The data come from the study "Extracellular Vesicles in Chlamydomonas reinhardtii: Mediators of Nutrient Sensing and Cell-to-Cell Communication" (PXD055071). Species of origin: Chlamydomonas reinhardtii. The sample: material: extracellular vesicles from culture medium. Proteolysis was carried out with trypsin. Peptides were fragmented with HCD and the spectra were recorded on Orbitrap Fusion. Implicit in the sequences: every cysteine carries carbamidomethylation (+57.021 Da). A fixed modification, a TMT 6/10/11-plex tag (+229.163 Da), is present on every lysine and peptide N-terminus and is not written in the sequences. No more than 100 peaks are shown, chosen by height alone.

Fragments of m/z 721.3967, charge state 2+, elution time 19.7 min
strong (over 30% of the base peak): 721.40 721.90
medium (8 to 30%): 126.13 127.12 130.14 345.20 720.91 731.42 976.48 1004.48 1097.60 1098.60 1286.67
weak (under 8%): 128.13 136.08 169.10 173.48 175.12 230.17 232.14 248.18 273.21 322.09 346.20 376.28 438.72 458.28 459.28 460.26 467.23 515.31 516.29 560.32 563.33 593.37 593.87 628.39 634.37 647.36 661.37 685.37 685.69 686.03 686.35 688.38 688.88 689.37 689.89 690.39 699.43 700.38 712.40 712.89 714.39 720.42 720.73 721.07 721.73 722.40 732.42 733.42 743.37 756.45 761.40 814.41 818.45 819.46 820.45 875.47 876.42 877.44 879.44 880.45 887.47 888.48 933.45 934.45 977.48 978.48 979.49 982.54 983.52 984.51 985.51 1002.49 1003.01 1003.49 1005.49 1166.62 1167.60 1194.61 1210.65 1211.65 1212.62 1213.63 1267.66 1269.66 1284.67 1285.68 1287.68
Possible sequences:
  N(+0.98)LGLAGPEVEGR [very strong]
Molecular formula: C59[13C]4H105N16[15N]O21
Bonds covered: 9 of 11
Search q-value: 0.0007
Protein's organism: Chlamydomonas reinhardtii
Measured neutral mass: 1440.779 Da
Peak identities: 175.12 = y1, 232.14 = y2, 460.26 = y4, 686.35 = y6, 743.37 = y7, 814.41 = y8, 984.51 = y10, 1097.60 = y11, 345.20 = b1, 458.28 = b2, 515.31 = b3, 628.39 = b4, 699.43 = b5, 756.45 = b6, 982.54 = b8, 1210.65 = b10, 1267.66 = b11, 712.40 = prec-18^2, 721.40 = prec^2, 230.17 = whole tag, 126.13 = tag reporter, 127.12 = tag reporter, 128.13 = tag reporter, 130.14 = tag reporter, 346.20 = b1 iso1, 712.89 = prec-18^2 iso1, 721.90 = prec^2 iso1, 722.40 = prec^2 iso2, 985.51 = y10 iso1, 1098.60 = y11 iso1, 1211.65 = b10 iso1